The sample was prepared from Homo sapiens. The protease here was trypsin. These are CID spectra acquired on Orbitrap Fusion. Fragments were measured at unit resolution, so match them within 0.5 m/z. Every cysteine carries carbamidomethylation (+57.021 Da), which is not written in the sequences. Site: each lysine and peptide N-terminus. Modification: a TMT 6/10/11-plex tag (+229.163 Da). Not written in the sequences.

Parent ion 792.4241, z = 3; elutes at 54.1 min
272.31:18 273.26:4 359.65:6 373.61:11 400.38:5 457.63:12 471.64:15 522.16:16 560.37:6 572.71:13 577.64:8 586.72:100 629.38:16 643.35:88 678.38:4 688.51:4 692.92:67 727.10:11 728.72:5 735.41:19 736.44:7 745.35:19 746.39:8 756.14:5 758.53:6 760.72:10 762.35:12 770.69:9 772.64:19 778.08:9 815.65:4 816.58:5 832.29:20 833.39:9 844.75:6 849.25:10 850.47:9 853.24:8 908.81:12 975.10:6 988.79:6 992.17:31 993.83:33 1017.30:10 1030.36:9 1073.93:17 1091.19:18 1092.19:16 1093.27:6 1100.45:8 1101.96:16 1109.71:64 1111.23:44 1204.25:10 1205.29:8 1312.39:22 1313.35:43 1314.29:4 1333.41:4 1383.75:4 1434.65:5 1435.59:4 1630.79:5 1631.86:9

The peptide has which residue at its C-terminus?
Arginine (R).

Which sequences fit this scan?
SAKPVTELVCSGQCGPAR
Est. probability: 99%
Other contenders: none in contention

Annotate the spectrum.
586.72 b_7^2+, 643.35 b_8^2+, 692.92 b_9^2+, 992.17 y_9, 832.29 y_8, 772.64 b_10^2+, 745.35 b_3 or y_7, 1091.19 y_10, 522.16 b_6^2+, 1092.19 y_10 13C, 471.64 b_5^2+, 908.81 b_13^2+, 373.61 b_3^2+ or y_7^2+, 1204.25 y_11, 1017.30 b_15^2+, 1030.36 y_17^2+, 833.39 y_8 13C, 1205.29 y_11 13C, 560.37 y_5, 1434.65 y_13, 1435.59 y_13 13C, 1383.75 b_9, 1333.41 y_12

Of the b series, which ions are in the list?
b5, b6, b7, b8, b9, b10, b13 and b15.

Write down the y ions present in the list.
y5, y8, y9, y10, y11, y12, y13 and y17.

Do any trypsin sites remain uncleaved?
Count: 0.